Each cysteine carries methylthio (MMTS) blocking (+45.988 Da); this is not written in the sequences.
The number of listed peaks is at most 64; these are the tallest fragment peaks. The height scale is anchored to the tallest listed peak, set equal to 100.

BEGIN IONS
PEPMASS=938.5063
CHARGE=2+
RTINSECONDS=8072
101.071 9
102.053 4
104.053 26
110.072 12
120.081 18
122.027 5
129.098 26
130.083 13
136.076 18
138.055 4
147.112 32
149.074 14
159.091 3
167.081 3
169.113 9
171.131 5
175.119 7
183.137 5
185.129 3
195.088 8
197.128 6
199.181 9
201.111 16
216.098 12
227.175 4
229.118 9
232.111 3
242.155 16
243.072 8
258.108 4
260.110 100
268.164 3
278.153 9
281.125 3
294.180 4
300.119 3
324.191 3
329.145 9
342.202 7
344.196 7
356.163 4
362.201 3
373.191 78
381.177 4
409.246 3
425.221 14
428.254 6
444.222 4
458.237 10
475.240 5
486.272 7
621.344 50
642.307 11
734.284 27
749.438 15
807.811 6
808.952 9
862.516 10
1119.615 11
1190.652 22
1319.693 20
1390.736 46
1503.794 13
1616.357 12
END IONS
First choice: MQLIAEAEQLKPVFMK
Confidence in the match: 99%
Elemental formula: C85H142N20O23S2; Calculated monoisotopic mass: 1874.9998 Da; Matched intensity: 62%; Bonds covered: 12 of 15; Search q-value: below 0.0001; Measured neutral mass: 1874.998 Da
Matched peaks: 147.112 = y1, 278.153 = y2, 425.221 = y3, 621.344 = y5, 749.438 = y6, 862.516 = y7, 1119.615 = y9, 1190.652 = y10, 1319.693 = y11, 1390.736 = y12, 808.952 = y14^2, 260.110 = b2, 373.191 = b3, 486.272 = b4, 356.163 = b3-17, 232.111 = a2, 185.129 = internal IA, 197.128 = internal PV, 199.181 = internal LI-28, 227.175 = internal LI, 258.108 = internal EQ, 329.145 = internal AEQ, 344.196 = internal PVF, 101.071 = imm. Q, 104.053 = imm. M, 120.081 = imm. F

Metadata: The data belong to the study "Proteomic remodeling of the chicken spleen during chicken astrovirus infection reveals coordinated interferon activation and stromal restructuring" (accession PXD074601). Species: Gallus gallus. Conditions of this sample: strain: specific-pathogen-free White Leghorn; material: spleen; time: 4 days post-infection. For digestion, trypsin was used. The mass spectrometer was Q Exactive.